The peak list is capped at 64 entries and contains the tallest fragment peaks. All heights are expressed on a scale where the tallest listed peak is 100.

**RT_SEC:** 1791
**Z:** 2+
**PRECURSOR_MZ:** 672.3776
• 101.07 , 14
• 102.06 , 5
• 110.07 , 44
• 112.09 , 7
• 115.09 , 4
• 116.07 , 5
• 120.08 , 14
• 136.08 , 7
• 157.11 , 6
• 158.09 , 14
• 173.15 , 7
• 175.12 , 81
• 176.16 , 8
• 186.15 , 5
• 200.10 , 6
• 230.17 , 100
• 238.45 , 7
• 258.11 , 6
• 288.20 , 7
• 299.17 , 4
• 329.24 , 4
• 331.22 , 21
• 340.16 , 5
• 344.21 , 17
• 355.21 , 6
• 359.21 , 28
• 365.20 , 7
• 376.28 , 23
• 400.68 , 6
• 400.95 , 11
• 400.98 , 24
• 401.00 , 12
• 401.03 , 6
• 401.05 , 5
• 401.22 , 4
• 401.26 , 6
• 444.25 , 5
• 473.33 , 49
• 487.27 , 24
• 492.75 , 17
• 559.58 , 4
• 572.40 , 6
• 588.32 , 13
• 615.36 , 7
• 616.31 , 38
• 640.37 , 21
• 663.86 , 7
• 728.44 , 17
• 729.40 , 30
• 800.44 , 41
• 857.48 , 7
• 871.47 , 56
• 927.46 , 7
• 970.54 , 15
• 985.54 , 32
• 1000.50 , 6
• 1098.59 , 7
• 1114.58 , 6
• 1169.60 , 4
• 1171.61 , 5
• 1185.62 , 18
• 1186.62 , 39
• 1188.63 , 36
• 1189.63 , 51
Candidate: [TMT6plex]-EQEIAAVQAR (very high, 99%)
PTMs: a TMT 6/10/11-plex tag on the N-terminus
Formula: C54[13C]4H99N16[15N]O19
Calculated mass: 1342.7408 Da
Mass error: -0.1 ppm
Explained intensity: 52%
Protein match: Ribosome-binding protein 1 (Rrbp1, F1M853)
Residues: 802-811
Precursor neutral mass: 1342.741 Da
Order not shown by the fragments: none
Peak annotations: tag ion 230.17; y1 175.12; b6 871.47; b5 800.44; b3 616.31; y9 985.54; b4 729.40; b1 359.21; b2 487.27; a1 331.22; y7 728.44; b7 970.54; y1-17 158.09; imm(Q) 101.07; a3 588.32; precursor-17^2+ 663.86; y8 857.48; b8 1098.59; imm(R-17) 112.09; y6 615.36; y1-18 157.11; imm(E) 102.06; AVQ internal 299.17

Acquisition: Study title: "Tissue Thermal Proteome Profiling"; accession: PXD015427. The origin of the sample is Rattus norvegicus. Enzyme used for proteolysis: trypsin. Fragmentation: HCD; instrument: Q Exactive.